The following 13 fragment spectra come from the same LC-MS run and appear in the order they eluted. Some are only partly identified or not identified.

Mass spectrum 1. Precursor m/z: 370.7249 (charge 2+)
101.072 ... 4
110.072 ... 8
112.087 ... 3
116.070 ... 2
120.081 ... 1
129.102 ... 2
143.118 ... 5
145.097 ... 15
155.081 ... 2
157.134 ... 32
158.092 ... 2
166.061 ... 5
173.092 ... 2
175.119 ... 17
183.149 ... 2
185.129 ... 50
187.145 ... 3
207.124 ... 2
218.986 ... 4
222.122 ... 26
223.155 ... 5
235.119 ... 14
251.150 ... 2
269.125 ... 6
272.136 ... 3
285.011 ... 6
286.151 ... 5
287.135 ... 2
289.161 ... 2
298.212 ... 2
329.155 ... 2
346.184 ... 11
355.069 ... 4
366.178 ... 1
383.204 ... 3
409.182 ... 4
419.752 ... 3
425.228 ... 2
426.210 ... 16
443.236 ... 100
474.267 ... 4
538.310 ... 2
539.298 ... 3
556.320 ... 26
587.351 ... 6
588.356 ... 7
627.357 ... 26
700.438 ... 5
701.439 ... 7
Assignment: IALPGNR (0.90); or LALPGNR (0.05)
These differ only by I and L, which have the same mass.
Monoisotopic mass: 739.4341 Da; Share of listed intensity explained: 71%; Bonds covered: 6 of 6; Precursor neutral mass: 739.435 Da; Cleavage: one end was not made by the enzyme
Fragment ions, taking the likeliest candidate: 112.087 is R-NH3 immonium; 155.081 is PG internal; 157.134 is a2; 158.092 is y1-NH3; 175.119 is y1; 185.129 is b2; 222.122 is y4 2+; 269.125 is PGN internal; 272.136 is y2-NH3; 289.161 is y2; 298.212 is b3; 329.155 is y3-NH3; 346.184 is y3; 425.228 is y4-H2O; 426.210 is y4-NH3; 443.236 is y4; 539.298 is y5-NH3; 556.320 is y5; 627.357 is y6

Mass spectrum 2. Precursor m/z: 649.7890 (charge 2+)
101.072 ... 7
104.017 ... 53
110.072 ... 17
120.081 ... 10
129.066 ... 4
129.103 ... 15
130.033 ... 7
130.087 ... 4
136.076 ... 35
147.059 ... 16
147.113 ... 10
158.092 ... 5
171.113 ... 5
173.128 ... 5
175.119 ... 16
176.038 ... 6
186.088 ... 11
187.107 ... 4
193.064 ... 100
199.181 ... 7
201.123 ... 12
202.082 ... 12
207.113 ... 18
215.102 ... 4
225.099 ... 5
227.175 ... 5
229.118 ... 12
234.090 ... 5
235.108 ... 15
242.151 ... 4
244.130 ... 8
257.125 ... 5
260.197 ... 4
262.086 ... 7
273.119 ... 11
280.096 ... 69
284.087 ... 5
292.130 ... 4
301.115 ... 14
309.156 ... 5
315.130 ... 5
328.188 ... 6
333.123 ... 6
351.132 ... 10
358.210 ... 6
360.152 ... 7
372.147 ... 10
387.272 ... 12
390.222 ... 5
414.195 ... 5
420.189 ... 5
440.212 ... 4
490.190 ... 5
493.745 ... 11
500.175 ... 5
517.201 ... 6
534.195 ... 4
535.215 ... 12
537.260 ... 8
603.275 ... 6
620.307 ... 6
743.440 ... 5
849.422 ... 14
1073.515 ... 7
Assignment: YAGQDIVSNASC(+71.04) (0.99)
Monoisotopic mass: 1297.5609 Da; Share of listed intensity explained: 55%; Bonds covered: 7 of 11; Precursor neutral mass: 1297.563 Da; Cleavage: one end was not made by the enzyme
Fragment ions: 101.072 is Q immonium; 129.066 is AG internal; 136.076 is Y immonium; 158.092 is GQ-CO internal; 186.088 is GQ internal; 187.107 is VS internal; 193.064 is y1; 201.123 is DI-CO internal; 202.082 is SN internal; 207.113 is a2; 229.118 is DI internal; 235.108 is b2; 257.125 is AGQ internal; 262.086 is y2-H2O; 273.119 is SNA internal; 280.096 is y2; 292.130 is b3; 301.115 is GQD internal; 328.188 is DIV internal; 333.123 is y3-H2O; 351.132 is y3; 360.152 is SNAS internal; 420.189 is b4; 517.201 is b5-H2O; 534.195 is y5-H2O; 535.215 is b5

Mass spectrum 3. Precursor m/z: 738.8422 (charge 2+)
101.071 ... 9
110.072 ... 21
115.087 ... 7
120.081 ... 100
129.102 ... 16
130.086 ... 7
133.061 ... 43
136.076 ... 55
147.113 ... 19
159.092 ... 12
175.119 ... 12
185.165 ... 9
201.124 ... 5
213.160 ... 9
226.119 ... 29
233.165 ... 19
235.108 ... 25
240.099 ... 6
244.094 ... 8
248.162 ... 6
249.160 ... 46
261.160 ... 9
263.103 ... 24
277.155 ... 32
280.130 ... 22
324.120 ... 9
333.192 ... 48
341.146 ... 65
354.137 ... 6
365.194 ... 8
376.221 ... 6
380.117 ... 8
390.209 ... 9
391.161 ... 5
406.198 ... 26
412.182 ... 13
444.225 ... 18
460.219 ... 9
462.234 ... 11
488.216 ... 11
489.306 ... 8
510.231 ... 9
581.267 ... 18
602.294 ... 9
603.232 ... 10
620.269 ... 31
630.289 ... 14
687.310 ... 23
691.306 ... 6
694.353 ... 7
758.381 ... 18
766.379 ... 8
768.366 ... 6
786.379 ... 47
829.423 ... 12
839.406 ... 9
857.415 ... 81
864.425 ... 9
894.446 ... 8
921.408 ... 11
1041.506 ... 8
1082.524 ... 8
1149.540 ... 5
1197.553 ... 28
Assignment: YLSEHGVAPQDFN (0.98)
Monoisotopic mass: 1475.6681 Da; Share of listed intensity explained: 66%; Bonds covered: 8 of 12; Precursor neutral mass: 1475.670 Da; Cleavage: one end was not made by the enzyme
Fragment ions: 101.071 is Q immonium; 110.072 is H immonium; 120.081 is F immonium; 133.061 is y1; 136.076 is Y immonium; 201.124 is LS internal; 226.119 is PQ internal; 244.094 is QD internal; 249.160 is a2; 263.103 is y2-NH3; 277.155 is b2; 280.130 is y2; 341.146 is PQD internal; 365.194 is HGVA internal; 391.161 is QDF internal; 412.182 is APQD internal; 488.216 is PQDF internal; 602.294 is a5; 620.269 is y5; 630.289 is b5; 687.310 is b6; 691.306 is y6; 758.381 is a7; 768.366 is b7-H2O; 786.379 is b7; 829.423 is a8; 839.406 is b8-H2O; 857.415 is b8; 1082.524 is b10; 1197.553 is b11

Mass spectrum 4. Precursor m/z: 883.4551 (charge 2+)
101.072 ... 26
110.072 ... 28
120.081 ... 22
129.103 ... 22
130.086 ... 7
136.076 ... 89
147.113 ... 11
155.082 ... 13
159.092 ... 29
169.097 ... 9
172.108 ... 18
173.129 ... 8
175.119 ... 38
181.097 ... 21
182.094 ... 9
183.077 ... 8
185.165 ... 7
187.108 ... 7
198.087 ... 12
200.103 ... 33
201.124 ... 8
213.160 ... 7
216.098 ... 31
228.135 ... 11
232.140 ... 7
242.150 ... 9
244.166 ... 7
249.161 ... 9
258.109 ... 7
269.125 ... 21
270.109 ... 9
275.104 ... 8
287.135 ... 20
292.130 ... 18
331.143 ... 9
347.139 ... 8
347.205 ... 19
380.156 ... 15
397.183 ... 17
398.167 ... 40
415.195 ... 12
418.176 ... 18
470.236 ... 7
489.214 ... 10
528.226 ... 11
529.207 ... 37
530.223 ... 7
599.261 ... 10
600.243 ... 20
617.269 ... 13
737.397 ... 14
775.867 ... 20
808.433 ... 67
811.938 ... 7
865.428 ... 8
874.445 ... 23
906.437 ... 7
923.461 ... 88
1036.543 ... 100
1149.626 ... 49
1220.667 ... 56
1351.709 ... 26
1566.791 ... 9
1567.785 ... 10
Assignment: QASQMAILN(+0.98)ANYIATR (0.99)
Monoisotopic mass: 1764.8829 Da; Share of listed intensity explained: 74%; Bonds covered: 11 of 15; Precursor neutral mass: 1764.896 Da
Fragment ions: 101.072 is a1; 136.076 is Y immonium; 172.108 is a2; 175.119 is y1; 182.094 is b2-H2O; 183.077 is b2-NH3; 198.087 is SQ-H2O internal; 200.103 is b2; 216.098 is SQ internal; 269.125 is b3-H2O; 270.109 is b3-NH3; 287.135 is b3; 331.143 is QMA internal; 347.139 is SQM internal; 347.205 is y3; 397.183 is b4-H2O; 398.167 is b4-NH3; 415.195 is b4; 418.176 is ASQM internal; 528.226 is b5-H2O; 529.207 is b5-NH3; 599.261 is b6-H2O; 600.243 is b6-NH3; 617.269 is b6; 737.397 is y6; 808.433 is y7; 874.445 is precursor-H2O 2+; 906.437 is y8-NH3; 923.461 is y8; 1036.543 is y9; 1149.626 is y10; 1220.667 is y11; 1351.709 is y12; 1566.791 is y14; 1567.785 is y14 13C

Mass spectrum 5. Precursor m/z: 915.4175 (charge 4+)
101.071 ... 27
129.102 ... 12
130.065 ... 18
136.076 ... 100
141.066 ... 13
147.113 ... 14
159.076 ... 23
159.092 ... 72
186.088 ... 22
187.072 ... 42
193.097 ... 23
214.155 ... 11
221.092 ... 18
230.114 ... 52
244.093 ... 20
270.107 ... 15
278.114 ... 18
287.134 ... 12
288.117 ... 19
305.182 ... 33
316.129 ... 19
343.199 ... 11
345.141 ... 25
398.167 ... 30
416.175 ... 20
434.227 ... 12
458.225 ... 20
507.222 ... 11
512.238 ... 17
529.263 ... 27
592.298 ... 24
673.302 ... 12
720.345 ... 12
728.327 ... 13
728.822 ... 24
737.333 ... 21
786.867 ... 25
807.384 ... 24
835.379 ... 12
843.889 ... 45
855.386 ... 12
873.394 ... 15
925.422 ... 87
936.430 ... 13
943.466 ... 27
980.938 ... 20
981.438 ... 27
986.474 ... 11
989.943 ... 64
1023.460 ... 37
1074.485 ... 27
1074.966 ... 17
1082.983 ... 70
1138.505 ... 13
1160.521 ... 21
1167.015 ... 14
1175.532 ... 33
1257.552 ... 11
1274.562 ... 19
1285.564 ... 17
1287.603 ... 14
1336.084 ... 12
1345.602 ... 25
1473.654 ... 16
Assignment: GETQITDQLTGYGQWEYNVQANHSESQGTEGTK picked at isotope +2 (0.99)
Monoisotopic mass: 3655.6299 Da; Share of listed intensity explained: 91%; Bonds covered: 25 of 32; Precursor neutral mass: 3657.641 Da (M+2 peak)
Fragment ions: 101.071 is Q immonium; 129.102 is y1-H2O; 136.076 is Y immonium; 147.113 is y1; 159.076 is a2; 159.092 is W immonium; 186.088 is GQ internal; 187.072 is b2; 193.097 is GY-CO internal; 221.092 is GY internal; 230.114 is TQ internal; 244.093 is DQ internal; 270.107 is b3-H2O; 278.114 is YN internal; 287.134 is QGT internal; 288.117 is b3; 305.182 is y3; 316.129 is WE internal; 343.199 is TQI internal; 345.141 is TDQ internal; 398.167 is b4-H2O; 416.175 is b4; 434.227 is y4; 458.225 is QITD internal; 512.238 is y10 2+; 529.263 is b5; 592.298 is y6; 673.302 is y13 2+; 720.345 is y7; 728.327 is y14-H2O 2+; 728.822 is y14-NH3 2+; 737.333 is y14 2+; 786.867 is y15 2+; 807.384 is y8; 835.379 is y16-NH3 2+; 843.889 is y16 2+; 855.386 is b8-H2O; 873.394 is b8; 925.422 is y17 2+; 936.430 is y9; 980.938 is y18-H2O 2+; 981.438 is y18-NH3 2+; 986.474 is b9; 989.943 is y18 2+; 1023.460 is y10; 1082.983 is y19 2+; 1138.505 is y20-NH3 2+; 1160.521 is y11; 1167.015 is y21-NH3 2+; 1175.532 is y21 2+; 1257.552 is y12-NH3; 1274.562 is y12; 1285.564 is y23 2+; 1336.084 is y24 2+; 1345.602 is y13; 1473.654 is y14

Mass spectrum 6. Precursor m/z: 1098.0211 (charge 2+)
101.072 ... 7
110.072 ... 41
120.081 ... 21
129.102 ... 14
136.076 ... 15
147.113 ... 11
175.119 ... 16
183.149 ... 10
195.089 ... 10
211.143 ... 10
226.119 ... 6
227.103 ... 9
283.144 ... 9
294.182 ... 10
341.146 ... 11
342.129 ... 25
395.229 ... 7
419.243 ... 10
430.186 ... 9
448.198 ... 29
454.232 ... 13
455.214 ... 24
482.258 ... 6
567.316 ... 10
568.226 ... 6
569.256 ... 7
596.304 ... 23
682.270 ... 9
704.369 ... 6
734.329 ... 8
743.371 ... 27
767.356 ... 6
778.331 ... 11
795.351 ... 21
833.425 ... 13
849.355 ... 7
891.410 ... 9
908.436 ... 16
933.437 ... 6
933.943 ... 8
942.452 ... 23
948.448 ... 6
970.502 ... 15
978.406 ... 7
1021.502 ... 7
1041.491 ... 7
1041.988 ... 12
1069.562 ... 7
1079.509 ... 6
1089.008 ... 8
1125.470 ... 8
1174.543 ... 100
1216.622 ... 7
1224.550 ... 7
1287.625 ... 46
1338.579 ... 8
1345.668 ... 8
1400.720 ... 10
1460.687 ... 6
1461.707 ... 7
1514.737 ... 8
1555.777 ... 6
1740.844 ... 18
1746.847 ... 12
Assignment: YFHGTQDEFVNIFGGSTFK picked at isotope +1 (0.99)
Monoisotopic mass: 2193.0167 Da; Share of listed intensity explained: 45%; Bonds covered: 14 of 18; Precursor neutral mass: 2194.028 Da (M+1 peak)
Fragment ions: 101.072 is Q immonium; 110.072 is H immonium; 120.081 is F immonium; 129.102 is y1-H2O; 136.076 is Y immonium; 147.113 is y1; 195.089 is HG internal; 283.144 is a2; 294.182 is y2; 395.229 is y3; 430.186 is b3-H2O; 448.198 is b3; 482.258 is y4; 596.304 is y6; 734.329 is b6; 743.371 is y7; 849.355 is b7; 891.410 is b16-H2O 2+; 933.437 is y17-H2O 2+; 933.943 is y17-NH3 2+; 942.452 is y17 2+; 970.502 is y9; 978.406 is b8; 1069.562 is y10; 1089.008 is precursor-NH3 2+; 1125.470 is b9; 1216.622 is y11; 1224.550 is b10; 1338.579 is b11; 1345.668 is y12; 1460.687 is y13; 1746.847 is y16

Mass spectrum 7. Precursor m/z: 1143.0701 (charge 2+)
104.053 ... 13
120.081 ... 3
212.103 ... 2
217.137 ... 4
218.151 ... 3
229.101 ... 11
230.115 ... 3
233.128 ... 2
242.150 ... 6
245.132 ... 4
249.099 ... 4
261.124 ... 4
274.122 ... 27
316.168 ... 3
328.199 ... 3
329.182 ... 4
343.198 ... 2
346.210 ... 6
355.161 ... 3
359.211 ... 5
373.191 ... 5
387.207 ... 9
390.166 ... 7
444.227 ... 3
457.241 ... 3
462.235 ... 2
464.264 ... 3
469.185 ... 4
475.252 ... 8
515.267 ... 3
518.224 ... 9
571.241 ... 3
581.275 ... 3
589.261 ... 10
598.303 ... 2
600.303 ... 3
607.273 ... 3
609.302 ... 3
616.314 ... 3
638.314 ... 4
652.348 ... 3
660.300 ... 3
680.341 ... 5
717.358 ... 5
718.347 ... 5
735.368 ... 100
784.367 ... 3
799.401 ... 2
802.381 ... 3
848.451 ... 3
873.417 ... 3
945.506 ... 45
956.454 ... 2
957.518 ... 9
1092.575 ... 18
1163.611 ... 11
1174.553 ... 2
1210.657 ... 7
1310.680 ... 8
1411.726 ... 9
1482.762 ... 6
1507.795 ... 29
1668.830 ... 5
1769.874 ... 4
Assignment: AAMLQTGEATFAFPIPYEQAK picked at isotope +1 (0.99)
Monoisotopic mass: 2283.1246 Da; Share of listed intensity explained: 81%; Bonds covered: 16 of 20; Precursor neutral mass: 2284.126 Da (M+1 peak)
Fragment ions: 104.053 is M immonium; 120.081 is F immonium; 212.103 is QT-H2O internal; 217.137 is ML-CO internal; 218.151 is y2; 230.115 is QT internal; 233.128 is PY-CO internal; 242.150 is LQ internal; 245.132 is ML internal; 261.124 is PY internal; 274.122 is b3; 316.168 is AML internal; 328.199 is y3-H2O; 329.182 is y3-NH3; 343.198 is LQT internal; 346.210 is y3; 359.211 is a4; 373.191 is MLQ internal; 387.207 is b4; 390.166 is PYE internal; 444.227 is AMLQ internal; 457.241 is y4-H2O; 475.252 is y4; 515.267 is b5; 518.224 is PYEQ internal; 589.261 is PYEQA internal; 598.303 is b6-H2O; 600.303 is PIPYE internal; 616.314 is b6; 638.314 is y5; 717.358 is y6-H2O; 718.347 is y6-NH3; 735.368 is y6; 784.367 is b8-H2O; 802.381 is b8; 848.451 is y7; 873.417 is b9; 945.506 is y8; 956.454 is b10-H2O; 1092.575 is y9; 1163.611 is y10; 1174.553 is b12-H2O; 1310.680 is y11; 1411.726 is y12; 1482.762 is y13; 1668.830 is y15; 1769.874 is y16

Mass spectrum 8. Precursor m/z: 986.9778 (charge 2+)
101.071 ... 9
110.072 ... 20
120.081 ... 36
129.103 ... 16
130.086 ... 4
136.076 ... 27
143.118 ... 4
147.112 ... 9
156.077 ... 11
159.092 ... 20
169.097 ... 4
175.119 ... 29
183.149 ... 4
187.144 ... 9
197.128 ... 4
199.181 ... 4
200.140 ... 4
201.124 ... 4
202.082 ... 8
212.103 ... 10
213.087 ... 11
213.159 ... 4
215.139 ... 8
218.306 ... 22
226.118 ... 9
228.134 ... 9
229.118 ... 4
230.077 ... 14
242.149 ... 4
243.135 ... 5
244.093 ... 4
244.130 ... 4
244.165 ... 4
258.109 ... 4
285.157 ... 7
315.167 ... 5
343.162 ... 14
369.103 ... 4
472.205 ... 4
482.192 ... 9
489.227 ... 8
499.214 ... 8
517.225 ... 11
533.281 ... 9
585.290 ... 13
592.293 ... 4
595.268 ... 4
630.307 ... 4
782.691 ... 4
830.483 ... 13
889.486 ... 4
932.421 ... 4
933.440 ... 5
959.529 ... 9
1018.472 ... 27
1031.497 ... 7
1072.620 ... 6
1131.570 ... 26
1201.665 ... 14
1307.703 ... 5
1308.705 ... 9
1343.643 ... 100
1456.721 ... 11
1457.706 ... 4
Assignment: SSNN(+0.98)LLPDLPMQENPFR (0.45); or SSN(+0.98)NLLPDLPMQENPFR (0.35)
Too few site-determining ions to place the modification firmly.
Precursor neutral mass: 1971.941 Da
Fragment ions, taking the likeliest candidate: 101.071 is Q immonium; 120.081 is F immonium; 175.119 is y1; 343.162 is NN(+0.98)L internal; 489.227 is a5; 499.214 is b5-H2O; 517.225 is b5; 533.281 is y4; 630.307 is b6; 1018.472 is y8; 1131.570 is y9; 1343.643 is y11; 1456.721 is y12

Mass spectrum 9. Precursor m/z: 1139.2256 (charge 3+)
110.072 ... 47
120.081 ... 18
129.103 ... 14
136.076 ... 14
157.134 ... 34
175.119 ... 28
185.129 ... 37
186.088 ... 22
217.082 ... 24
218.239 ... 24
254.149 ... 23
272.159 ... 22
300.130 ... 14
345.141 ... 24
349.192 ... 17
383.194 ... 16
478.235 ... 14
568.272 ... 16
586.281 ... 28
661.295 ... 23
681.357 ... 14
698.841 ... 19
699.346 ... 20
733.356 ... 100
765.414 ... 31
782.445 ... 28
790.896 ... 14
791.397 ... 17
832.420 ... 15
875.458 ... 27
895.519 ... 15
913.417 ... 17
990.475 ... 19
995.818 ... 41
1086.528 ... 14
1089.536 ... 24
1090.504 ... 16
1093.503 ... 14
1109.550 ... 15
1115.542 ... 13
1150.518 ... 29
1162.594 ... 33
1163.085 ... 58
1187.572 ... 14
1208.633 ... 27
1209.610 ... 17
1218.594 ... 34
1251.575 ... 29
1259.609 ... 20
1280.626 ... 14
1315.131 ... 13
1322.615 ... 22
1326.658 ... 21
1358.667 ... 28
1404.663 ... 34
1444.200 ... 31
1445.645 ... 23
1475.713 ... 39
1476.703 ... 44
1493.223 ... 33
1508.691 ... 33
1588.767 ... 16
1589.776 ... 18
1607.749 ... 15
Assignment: ANNEPPAEHEPPAGLYHLAWEVDSLEELER picked at isotope +3 (0.85)
Monoisotopic mass: 3411.6008 Da; Share of listed intensity explained: 30%; Bonds covered: 12 of 29; Precursor neutral mass: 3414.655 Da (M+3 peak)
Fragment ions: 110.072 is H immonium; 136.076 is Y immonium; 175.119 is y1; 186.088 is b2; 300.130 is b3; 661.295 is PPAEHE internal; 875.458 is y7; 990.475 is y8; 1089.536 is y9; 1162.594 is y20 2+; 1163.085 is y20 2+ 13C; 1218.594 is y10; 1404.663 is y11; 1444.200 is y25 2+; 1475.713 is y12; 1588.767 is y13; 1589.776 is y13 13C

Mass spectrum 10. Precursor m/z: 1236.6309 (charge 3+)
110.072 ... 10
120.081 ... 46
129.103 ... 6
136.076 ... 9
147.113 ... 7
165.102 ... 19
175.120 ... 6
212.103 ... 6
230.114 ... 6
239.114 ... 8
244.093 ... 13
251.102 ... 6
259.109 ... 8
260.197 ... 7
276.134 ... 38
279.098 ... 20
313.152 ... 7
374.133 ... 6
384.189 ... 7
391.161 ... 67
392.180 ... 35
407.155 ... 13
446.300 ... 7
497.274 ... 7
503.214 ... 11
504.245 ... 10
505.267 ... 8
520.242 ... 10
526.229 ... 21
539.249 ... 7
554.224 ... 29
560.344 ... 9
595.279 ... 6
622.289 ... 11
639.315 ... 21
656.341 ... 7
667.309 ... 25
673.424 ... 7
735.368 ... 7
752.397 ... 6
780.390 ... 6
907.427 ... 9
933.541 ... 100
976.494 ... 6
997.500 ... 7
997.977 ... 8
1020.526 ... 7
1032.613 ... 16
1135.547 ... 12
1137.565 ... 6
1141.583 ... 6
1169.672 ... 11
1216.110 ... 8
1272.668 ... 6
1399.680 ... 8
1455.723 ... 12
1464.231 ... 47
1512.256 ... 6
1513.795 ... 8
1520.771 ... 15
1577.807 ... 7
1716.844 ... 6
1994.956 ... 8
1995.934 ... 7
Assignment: FQDYILPNTALASHDIDANYFQHVPYLNSVLK picked at isotope +1 (0.90)
Monoisotopic mass: 3705.8467 Da; Share of listed intensity explained: 77%; Bonds covered: 15 of 31; Precursor neutral mass: 3706.871 Da (M+1 peak)
Fragment ions: 110.072 is H immonium; 120.081 is F immonium; 129.103 is y1-H2O; 136.076 is Y immonium; 147.113 is y1; 212.103 is PN internal; 244.093 is QD internal; 251.102 is DY-CO internal; 259.109 is b2-NH3; 260.197 is y2; 276.134 is b2; 279.098 is DY internal; 313.152 is PNT internal; 374.133 is b3-NH3; 384.189 is PNTA internal; 391.161 is b3; 392.180 is DYI internal; 407.155 is QDY internal; 446.300 is y4; 497.274 is PNTAL internal; 505.267 is DYIL internal; 520.242 is QDYI internal; 526.229 is a4; 554.224 is b4; 560.344 is y5; 639.315 is a5; 667.309 is b5; 673.424 is y6; 752.397 is a6; 780.390 is b6; 933.541 is y8; 1032.613 is y9; 1169.672 is y10; 1216.110 is y21 2+; 1272.668 is y22 2+; 1455.723 is y26-NH3 2+; 1464.231 is y26 2+; 1512.256 is y27-NH3 2+; 1520.771 is y27 2+

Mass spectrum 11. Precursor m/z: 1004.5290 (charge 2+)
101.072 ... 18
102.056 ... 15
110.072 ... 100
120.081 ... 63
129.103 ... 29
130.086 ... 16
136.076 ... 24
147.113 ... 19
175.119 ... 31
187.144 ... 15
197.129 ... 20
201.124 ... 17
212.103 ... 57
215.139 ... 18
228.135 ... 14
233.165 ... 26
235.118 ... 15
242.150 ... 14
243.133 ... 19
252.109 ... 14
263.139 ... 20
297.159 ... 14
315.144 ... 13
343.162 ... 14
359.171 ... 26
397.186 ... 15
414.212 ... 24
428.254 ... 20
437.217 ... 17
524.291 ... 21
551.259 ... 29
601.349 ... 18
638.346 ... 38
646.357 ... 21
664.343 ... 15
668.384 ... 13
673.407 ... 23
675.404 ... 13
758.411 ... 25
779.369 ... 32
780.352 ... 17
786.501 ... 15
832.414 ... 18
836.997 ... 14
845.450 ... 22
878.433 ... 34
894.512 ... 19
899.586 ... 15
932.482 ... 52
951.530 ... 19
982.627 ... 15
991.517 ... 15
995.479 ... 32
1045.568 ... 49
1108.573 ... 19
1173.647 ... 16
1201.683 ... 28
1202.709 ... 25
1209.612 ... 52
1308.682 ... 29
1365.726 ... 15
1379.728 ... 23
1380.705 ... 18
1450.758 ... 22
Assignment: LGGSLEAAVTLYADSELAAR picked at isotope +1 (0.99)
Monoisotopic mass: 2006.0320 Da; Share of listed intensity explained: 23%; Bonds covered: 11 of 19; Precursor neutral mass: 2007.043 Da (M+1 peak)
Fragment ions: 102.056 is E immonium; 136.076 is Y immonium; 175.119 is y1; 228.135 is b3; 242.150 is AAV internal; 297.159 is b4-H2O; 428.254 is b5; 646.357 is y6; 832.414 is y8; 995.479 is y9; 1108.573 is y10; 1209.612 is y11; 1308.682 is y12; 1379.728 is y13; 1450.758 is y14

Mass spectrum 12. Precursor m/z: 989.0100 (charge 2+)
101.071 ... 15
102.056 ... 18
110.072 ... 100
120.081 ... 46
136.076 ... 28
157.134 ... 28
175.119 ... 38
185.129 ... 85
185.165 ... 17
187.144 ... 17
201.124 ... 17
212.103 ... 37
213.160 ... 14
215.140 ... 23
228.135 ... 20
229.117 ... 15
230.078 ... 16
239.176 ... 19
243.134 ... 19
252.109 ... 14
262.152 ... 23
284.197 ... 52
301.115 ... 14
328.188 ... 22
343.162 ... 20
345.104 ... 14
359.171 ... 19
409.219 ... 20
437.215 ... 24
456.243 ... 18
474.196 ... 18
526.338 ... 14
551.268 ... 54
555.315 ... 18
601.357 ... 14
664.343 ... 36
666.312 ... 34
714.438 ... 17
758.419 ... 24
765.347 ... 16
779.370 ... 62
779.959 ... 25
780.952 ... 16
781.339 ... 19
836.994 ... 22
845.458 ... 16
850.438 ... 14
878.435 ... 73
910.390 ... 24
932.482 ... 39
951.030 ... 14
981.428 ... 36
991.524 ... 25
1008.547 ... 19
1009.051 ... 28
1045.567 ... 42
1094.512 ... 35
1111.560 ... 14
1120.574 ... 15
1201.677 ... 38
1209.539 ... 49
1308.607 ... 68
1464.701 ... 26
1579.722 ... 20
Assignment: ALVLDGVVDLAEDDFTQR picked at isotope +1 (0.99)
Monoisotopic mass: 1974.9898 Da; Share of listed intensity explained: 31%; Bonds covered: 10 of 17; Precursor neutral mass: 1976.005 Da (M+1 peak)
Fragment ions: 101.071 is Q immonium; 102.056 is E immonium; 120.081 is F immonium; 157.134 is a2; 175.119 is y1; 185.129 is b2; 284.197 is b3; 328.188 is VLD internal; 910.390 is y7; 981.428 is y8; 1094.512 is y9; 1209.539 is y10; 1308.607 is y11; 1464.701 is y13; 1579.722 is y14

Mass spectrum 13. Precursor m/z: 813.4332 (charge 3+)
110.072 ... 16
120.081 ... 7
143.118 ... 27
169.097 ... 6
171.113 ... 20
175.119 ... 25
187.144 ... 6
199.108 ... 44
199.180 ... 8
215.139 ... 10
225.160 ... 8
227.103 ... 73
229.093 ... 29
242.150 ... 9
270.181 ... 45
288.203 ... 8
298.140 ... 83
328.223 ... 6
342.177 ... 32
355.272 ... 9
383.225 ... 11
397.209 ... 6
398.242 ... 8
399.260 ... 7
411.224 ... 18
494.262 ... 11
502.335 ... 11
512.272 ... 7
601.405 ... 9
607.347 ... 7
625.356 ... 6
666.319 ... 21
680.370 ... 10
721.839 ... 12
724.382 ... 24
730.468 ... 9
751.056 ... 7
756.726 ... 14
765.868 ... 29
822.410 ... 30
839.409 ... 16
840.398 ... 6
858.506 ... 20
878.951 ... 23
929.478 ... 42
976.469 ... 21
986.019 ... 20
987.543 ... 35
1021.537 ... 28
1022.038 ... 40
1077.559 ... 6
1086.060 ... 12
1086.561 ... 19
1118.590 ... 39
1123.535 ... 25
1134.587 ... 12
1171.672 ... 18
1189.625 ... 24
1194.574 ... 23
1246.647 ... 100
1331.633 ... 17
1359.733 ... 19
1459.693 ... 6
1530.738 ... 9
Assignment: VAPEALTLLAQHAFHDASFMLR (0.99)
Monoisotopic mass: 2437.2576 Da; Share of listed intensity explained: 52%; Bonds covered: 17 of 21; Precursor neutral mass: 2437.278 Da
Fragment ions: 110.072 is H immonium; 120.081 is F immonium; 143.118 is a2; 171.113 is b2; 175.119 is y1; 288.203 is y2; 298.140 is APE internal; 328.223 is LTL internal; 397.209 is b4; 399.260 is ALTL internal; 411.224 is PEAL internal; 512.272 is PEALT internal; 625.356 is PEALTL internal; 666.319 is y11 2+; 721.839 is y12-NH3 2+; 724.382 is y6; 756.726 is y20 3+; 765.868 is y13 2+; 822.410 is y14 2+; 839.409 is y7; 878.951 is y15 2+; 929.478 is y16 2+; 976.469 is y8; 986.019 is y17 2+; 1021.537 is y18 2+; 1022.038 is y18 2+ 13C; 1086.060 is y19 2+; 1086.561 is y19 2+ 13C; 1123.535 is y9; 1134.587 is y20 2+; 1194.574 is y10; 1331.633 is y11; 1459.693 is y12; 1530.738 is y13

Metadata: Digestion: trypsin. Acquisition was done on Q Exactive.